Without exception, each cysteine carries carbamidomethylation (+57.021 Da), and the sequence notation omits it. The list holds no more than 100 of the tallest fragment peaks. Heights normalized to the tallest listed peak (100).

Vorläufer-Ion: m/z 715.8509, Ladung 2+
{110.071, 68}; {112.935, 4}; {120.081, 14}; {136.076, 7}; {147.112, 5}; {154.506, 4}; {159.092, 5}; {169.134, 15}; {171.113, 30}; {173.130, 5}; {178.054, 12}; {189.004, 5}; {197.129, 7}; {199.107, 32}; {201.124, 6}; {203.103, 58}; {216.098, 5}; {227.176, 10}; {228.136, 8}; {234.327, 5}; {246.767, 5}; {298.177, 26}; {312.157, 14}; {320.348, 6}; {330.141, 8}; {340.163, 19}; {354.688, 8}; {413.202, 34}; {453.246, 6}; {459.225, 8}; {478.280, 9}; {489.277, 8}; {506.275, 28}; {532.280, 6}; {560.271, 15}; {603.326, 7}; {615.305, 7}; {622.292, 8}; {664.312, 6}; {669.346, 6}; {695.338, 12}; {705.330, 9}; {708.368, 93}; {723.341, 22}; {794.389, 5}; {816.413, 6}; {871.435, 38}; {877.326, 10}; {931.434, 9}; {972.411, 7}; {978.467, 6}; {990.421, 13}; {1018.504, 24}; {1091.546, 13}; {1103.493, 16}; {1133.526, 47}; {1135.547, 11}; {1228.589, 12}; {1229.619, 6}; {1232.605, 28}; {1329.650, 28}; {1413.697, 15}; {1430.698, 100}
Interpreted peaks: 110.071 [imm. H], 120.081 [imm. F], 136.076 [imm. Y], 169.134 [internal PV-CO], 171.113 [a(2)], 197.129 [internal PV], 199.107 [b(2)], 203.103 [y(2)], 298.177 [b(3)], 312.157 [internal PVD], 340.163 [y(3)], 354.688 [y(7)^2+], 413.202 [b(4)], 453.246 [y(4)], 459.225 [internal PVDF], 506.275 [y(5)-H2O], 532.280 [a(5)], 560.271 [b(5)], 603.326 [internal PSALHP], 622.292 [internal PVDFY], 695.338 [a(6)], 705.330 [b(6)-H2O], 708.368 [y(7)], 723.341 [b(6)], 871.435 [y(8)], 978.467 [b(9)], 1018.504 [y(9)], 1091.546 [b(10)], 1133.526 [y(10)], 1228.589 [b(11)], 1232.605 [y(11)], 1329.650 [y(12)], 1430.698 [parent]
Candidate peptides: {"TPVDFYPSALHPS": "99%"}
Formula: C67H95N15O20
Precursor mass error: -0.4 ppm
Bonds covered: 9 of 12
Protein match: Protein PRRC2B (PRRC2B, Q5JSZ5)
Organism: Homo sapiens
Residues the ladder does not order: P7-A9, P12-S13

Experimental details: The sample under study is from Homo sapiens. Proteins were proteolysed with trypsin. Measurements were performed with LTQ Orbitrap Elite as the instrument. Charge deconvolution was applied to those fragments whose charge was readable.